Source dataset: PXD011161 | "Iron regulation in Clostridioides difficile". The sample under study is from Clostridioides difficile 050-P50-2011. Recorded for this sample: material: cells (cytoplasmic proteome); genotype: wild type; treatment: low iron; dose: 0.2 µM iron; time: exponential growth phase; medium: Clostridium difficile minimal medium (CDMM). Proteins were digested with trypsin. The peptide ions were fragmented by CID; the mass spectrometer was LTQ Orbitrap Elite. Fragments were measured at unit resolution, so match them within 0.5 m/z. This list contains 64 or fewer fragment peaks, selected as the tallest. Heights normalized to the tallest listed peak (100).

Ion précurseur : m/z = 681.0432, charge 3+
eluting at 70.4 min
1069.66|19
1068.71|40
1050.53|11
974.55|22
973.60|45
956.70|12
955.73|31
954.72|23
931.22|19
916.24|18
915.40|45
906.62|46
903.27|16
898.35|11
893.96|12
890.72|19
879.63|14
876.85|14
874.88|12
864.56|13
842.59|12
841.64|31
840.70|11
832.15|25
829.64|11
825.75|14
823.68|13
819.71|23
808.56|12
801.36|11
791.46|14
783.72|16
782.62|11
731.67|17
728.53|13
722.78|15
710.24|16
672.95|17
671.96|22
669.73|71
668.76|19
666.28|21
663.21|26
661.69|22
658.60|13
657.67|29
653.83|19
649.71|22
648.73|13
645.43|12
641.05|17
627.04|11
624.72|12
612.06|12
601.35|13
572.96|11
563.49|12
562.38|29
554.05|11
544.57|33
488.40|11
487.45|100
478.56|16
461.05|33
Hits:
  IVTLDGEILNPGGSLTGGSLK (prob. 99%)
Molecular formula: C89H153N23O31 | Monoisotopic mass: 2040.1103 Da | Mass error: -1.2 ppm | Backbone bonds with an ion: 8 of 20 | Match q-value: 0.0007 | Species: Clostridioides difficile
Annotated peaks: 487.45 [y(11)++], 915.40 [y(19)++], 973.60 [y(11)], 1068.71 [b(10)], 544.57 [y(12)++], 841.64 [b(8)], 562.38 [y(6)], 657.67 [y(14)++], 954.72 [b(9)], 819.71 [b(17)++ or y(9)], 974.55 [y(11) M+1], 1069.66 [b(10) M+1], 864.56 [y(18)++], 728.53 [b(7)], 563.49 [y(6) M+1], 842.59 [b(8) M+1], 612.06 [b(12)++]